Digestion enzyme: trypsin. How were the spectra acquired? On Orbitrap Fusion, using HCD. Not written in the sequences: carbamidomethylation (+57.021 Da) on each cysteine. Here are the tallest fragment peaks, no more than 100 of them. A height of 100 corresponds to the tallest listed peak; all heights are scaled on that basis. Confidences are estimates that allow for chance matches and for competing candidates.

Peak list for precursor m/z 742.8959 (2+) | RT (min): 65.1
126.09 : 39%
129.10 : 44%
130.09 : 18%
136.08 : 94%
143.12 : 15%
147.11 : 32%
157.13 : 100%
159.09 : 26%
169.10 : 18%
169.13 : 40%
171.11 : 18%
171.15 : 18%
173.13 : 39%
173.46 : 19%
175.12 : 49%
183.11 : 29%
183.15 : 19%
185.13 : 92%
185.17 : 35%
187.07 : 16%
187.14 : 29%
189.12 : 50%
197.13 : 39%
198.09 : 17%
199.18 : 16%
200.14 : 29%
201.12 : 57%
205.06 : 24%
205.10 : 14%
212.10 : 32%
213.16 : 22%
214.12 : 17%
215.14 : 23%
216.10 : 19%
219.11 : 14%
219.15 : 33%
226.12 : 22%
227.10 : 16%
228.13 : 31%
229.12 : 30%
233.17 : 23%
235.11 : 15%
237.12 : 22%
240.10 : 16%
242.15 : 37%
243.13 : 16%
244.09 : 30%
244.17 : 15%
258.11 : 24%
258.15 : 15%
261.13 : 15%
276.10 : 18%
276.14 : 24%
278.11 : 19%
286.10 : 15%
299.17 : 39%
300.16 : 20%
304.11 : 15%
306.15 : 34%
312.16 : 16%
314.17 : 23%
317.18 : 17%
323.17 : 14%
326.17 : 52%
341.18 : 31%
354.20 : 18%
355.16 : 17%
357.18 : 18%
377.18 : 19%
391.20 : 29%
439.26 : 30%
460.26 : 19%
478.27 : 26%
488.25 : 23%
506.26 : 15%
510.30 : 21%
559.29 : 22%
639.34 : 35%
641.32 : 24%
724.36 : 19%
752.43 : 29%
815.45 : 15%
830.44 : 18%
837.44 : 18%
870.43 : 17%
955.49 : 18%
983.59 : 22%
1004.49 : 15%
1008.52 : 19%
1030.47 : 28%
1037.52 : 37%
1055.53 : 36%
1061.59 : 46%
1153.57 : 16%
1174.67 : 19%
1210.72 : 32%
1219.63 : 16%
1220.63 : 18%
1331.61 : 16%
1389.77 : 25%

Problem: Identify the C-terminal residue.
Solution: Alanine, i.e. A.

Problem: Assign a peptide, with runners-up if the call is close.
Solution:
  LAEPVELSDTIQVA (prob. 0.99)

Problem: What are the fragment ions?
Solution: 157.13 is a2, 171.11 is y2-H2O, 185.13 is b2, 189.12 is y2, 299.17 is y3-H2O, 300.16 is y3-NH3, 314.17 is b3, 317.18 is y3, 510.30 is b5, 639.34 is b6, 752.43 is b7, 1037.52 is b10-H2O, 1055.53 is b10

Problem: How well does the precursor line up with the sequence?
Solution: The theoretical m/z is 742.8958, which gives an error of +0.2 ppm.